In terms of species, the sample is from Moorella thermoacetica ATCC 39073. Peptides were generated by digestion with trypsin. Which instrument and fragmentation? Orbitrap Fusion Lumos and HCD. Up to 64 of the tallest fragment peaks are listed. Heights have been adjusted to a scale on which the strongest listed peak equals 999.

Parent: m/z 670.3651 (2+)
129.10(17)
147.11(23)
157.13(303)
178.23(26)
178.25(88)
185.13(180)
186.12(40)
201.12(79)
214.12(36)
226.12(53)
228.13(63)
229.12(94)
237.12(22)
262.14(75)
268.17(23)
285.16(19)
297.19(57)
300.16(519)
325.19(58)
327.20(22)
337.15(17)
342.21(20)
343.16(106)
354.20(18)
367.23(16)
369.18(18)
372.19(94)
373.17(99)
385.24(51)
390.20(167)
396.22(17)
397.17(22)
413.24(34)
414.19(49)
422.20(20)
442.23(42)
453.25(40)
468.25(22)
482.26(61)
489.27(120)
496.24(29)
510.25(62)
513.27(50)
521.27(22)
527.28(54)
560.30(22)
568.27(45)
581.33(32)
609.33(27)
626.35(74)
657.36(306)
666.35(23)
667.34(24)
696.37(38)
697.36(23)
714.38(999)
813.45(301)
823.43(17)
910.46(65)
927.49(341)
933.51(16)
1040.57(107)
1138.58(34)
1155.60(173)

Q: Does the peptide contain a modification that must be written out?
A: Nope.

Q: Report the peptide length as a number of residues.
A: 13 residues.

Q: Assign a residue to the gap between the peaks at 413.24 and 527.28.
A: Observed 114.04, residue mass 114.04, matched to asparagine (N).

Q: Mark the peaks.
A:
147.11: y1+ +K
262.14: y2+ +D
390.20: y3+ +Q
489.27: y4+ +V
560.30: y5+ +A
657.36: y6+ +P
714.38: y7+ +G
813.45: y8+ +V
927.49: y9+ +N
1040.57: y10+ +L
1155.60: y11+ +D
185.13: b2+ +AL
300.16: b3+ +D
413.24: b4+ +L
527.28: b5+ +N
626.35: b6+ +V
129.10: y1-H2O+
372.19: y3-H2O+
373.17: y3-NH3+
696.37: y7-H2O+
697.36: y7-NH3+
910.46: y9-NH3+
1138.58: y11-NH3+
510.25: b5-NH3+
609.33: b6-NH3+
666.35: b7-NH3+
933.51: b10-NH3+
157.13: a2+
385.24: a4+
186.12: int. NV-CO
201.12: int. LD-CO
214.12: int. NV
226.12: int. GPA
228.13: int. LN
229.12: int. LD
268.17: int. PAV
325.19: int. VGPA
327.20: int. LNV
343.16: int. DLN
396.22: int. PAVQ
442.23: int. DLNV

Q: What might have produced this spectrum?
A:
1. ALDLNVGPAVQDK	99%

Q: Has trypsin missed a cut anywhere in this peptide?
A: None present.

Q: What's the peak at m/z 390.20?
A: m/z 390.20, ion y3+, the last 3 residues (QDK), charge 1+.

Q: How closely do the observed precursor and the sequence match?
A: Calculated m/z: 670.3644; error: +1.0 ppm.

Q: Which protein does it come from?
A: 5-methyltetrahydrofolate:corrinoid/iron-sulfur protein co-methyltransferase (acsE, Q46389), residues 41 to 53; the same sequence is also encoded elsewhere (other genes: 1).